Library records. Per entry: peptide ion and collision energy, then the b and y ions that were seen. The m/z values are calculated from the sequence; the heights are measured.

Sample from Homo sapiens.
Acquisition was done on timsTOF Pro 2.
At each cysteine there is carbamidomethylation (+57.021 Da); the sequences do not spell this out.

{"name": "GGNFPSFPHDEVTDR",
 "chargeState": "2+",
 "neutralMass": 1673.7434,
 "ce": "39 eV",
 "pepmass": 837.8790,
 "peak_list": [[376.162, 932, "b4"], [391.194, 827, "y3"], [473.214, 999, "b5"], [560.246, 954, "b6"], [707.315, 716, "b7"], [941.426, 716, "b9"], [968.443, 924, "y8"], [1299.596, 403, "y11"]]}

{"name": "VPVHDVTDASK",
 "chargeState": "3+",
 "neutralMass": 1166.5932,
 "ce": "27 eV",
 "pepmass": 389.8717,
 "peak_list": [[234.145, 481, "y2"], [305.182, 601, "y3"], [420.209, 624, "y4"], [433.256, 504, "b4"], [436.709, 916, "y8^2"], [486.243, 999, "y9^2"], [521.257, 759, "y5"], [534.770, 717, "y10^2"], [548.283, 509, "b5"], [620.325, 652, "y6"], [735.352, 712, "y7"], [863.426, 375, "b8"], [872.411, 504, "y8"], [971.479, 657, "y9"]]}

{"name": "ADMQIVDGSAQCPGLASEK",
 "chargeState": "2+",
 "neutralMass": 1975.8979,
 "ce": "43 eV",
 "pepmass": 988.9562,
 "peak_list": [[434.225, 680, "y4"], [547.309, 999, "y5"], [559.254, 723, "b5"], [658.323, 744, "b6"], [701.383, 893, "y7"], [773.350, 772, "b7"], [861.413, 942, "y8"], [917.403, 680, "b9"], [988.440, 978, "b10"], [989.472, 942, "y9"], [1204.563, 220, "y12"], [1418.658, 390, "y14"], [1531.742, 617, "y15"]]}

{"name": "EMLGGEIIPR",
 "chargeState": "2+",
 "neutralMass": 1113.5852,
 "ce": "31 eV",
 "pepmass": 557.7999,
 "peak_list": [[261.090, 417, "b2"], [385.256, 440, "y3"], [431.196, 305, "b4"], [498.340, 308, "y4"], [617.260, 559, "b6"], [627.382, 260, "y5"], [684.404, 240, "y6"], [730.344, 382, "b7"], [741.425, 999, "y7"], [854.509, 400, "y8"]]}

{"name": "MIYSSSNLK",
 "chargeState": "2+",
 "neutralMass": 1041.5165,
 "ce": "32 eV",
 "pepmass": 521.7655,
 "peak_list": [[245.132, 80, "b2"], [260.197, 141, "y2"], [374.240, 142, "y3"], [408.195, 108, "b3"], [461.272, 159, "y4"], [495.227, 72, "b4"], [548.304, 361, "y5"], [635.336, 576, "y6"], [669.291, 48, "b6"], [798.399, 999, "y7"], [911.483, 142, "y8"]]}

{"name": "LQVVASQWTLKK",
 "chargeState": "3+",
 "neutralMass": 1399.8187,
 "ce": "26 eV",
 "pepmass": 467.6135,
 "peak_list": [[341.218, 637, "b3"], [481.277, 903, "y8^2"], [489.340, 481, "y4"], [511.324, 426, "b5"], [530.811, 527, "y9^2"], [580.345, 958, "y10^2"], [598.356, 477, "b6"], [644.375, 999, "y11^2"], [675.419, 518, "y5"], [803.477, 591, "y6"], [890.509, 385, "y7"], [961.547, 312, "y8"], [1060.615, 742, "y9"]]}

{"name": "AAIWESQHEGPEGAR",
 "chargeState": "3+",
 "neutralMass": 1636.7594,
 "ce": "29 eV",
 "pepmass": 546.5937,
 "peak_list": [[256.166, 674, "b3"], [426.702, 759, "y8^2"], [442.245, 433, "b4"], [490.731, 596, "y9^2"], [529.273, 337, "y5"], [534.247, 833, "y10^2"], [571.287, 215, "b5"], [586.294, 503, "y6"], [598.768, 780, "y11^2"], [691.808, 999, "y12^2"], [715.337, 418, "y7"], [748.350, 448, "y13^2"], [783.868, 189, "y14^2"], [852.396, 551, "y8"], [923.437, 278, "b8"], [980.454, 344, "y9"], [1067.486, 311, "y10"]]}

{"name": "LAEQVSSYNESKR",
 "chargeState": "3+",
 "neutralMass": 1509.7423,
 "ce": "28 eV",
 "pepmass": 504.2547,
 "peak_list": [[314.171, 843, "b3"], [390.246, 746, "y3"], [519.289, 766, "y4"], [535.267, 999, "y9^2"], [633.331, 954, "y5"], [663.818, 857, "y11^2"], [699.336, 908, "y12^2"], [883.427, 662, "y7"], [970.459, 837, "y8"]]}

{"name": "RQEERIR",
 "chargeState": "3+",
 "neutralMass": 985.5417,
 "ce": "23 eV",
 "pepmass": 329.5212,
 "peak_list": [[222.656, 949, "y3^2"], [288.203, 487, "y2"], [351.698, 718, "y5^2"], [406.722, 139, "b6^2"], [414.210, 382, "b3"], [415.728, 999, "y6^2"], [444.304, 630, "y3"], [543.252, 474, "b4"], [702.389, 201, "y5"], [830.448, 197, "y6"]]}